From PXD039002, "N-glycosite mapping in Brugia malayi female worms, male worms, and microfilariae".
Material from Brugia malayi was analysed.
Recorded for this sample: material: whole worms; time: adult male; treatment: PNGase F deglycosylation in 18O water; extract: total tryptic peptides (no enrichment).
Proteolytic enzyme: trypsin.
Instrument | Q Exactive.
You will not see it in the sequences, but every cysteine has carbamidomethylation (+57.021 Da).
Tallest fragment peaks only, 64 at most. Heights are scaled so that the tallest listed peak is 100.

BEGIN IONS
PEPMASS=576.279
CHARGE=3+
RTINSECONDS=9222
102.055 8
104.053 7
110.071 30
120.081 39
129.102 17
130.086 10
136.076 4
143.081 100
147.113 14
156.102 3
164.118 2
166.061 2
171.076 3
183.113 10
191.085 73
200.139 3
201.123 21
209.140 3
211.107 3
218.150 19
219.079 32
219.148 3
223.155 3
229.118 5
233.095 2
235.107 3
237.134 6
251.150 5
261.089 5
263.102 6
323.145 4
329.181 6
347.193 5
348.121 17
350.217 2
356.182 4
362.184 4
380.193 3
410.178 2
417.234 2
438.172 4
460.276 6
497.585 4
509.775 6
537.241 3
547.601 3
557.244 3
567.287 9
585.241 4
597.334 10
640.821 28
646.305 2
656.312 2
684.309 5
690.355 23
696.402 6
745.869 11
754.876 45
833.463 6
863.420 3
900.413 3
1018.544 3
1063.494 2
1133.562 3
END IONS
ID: SMEVFDGQHVHLEAK
Estimated confidence: confident, 99%
Modified residues: none; Elemental formula: C75H115N21O24S; Calculated mass: 1725.8145 Da; Bonds covered: 12 of 14; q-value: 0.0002; Source protein: Prion-like-, putative (Bma-ketn-1, A0A4E9FQM8); Location: 1014-1028; Neutral mass: 1725.815 Da; Stretches of unproven order: S1-M2, G7-Q8
Explained peaks: [(102.055, "immonium E"), (104.053, "immonium M"), (110.071, "immonium H"), (120.081, "immonium F"), (129.102, "y(1)-H2O"), (130.086, "y(1)-NH3"), (147.113, "y(1)"), (191.085, "a(2)"), (200.139, "y(2)-H2O"), (201.123, "y(2)-NH3"), (209.140, "internal HV-CO"), (211.107, "internal EV-H2O"), (218.150, "y(2)"), (219.079, "b(2)"), (223.155, "internal HL-CO"), (229.118, "internal EV"), (233.095, "internal ME-CO"), (235.107, "internal FD-CO"), (237.134, "internal HV"), (251.150, "internal HL"), (261.089, "internal ME"), (263.102, "internal FD"), (323.145, "internal GQH"), (329.181, "y(3)-H2O"), (347.193, "y(3)"), (348.121, "b(3)"), (350.217, "internal VHL"), (362.184, "internal HLE-H2O"), (380.193, "internal HLE"), (417.234, "y(7)++"), (438.172, "internal DGQH"), (460.276, "y(4)"), (509.775, "y(9)++"), (567.287, "y(10)++"), (597.334, "y(5)"), (640.821, "y(11)++"), (690.355, "y(12)++"), (696.402, "y(6)"), (745.869, "y(13)-H2O++"), (754.876, "y(13)++"), (833.463, "y(7)"), (1018.544, "y(9)"), (1133.562, "y(10)")]